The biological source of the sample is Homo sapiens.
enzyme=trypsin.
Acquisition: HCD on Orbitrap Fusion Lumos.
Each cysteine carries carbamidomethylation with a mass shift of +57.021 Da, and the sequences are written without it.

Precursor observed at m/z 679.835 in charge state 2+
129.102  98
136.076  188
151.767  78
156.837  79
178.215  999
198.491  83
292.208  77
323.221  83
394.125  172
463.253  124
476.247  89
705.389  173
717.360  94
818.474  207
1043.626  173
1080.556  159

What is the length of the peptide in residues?
Number of residues: 10.

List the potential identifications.
  YDDFLK(gg)STQK: 99%

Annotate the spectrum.
129.102 -> y1-H2O, 136.076 -> Y immonium, 394.125 -> b3, 463.253 -> y4, 705.389 -> y5, 818.474 -> y6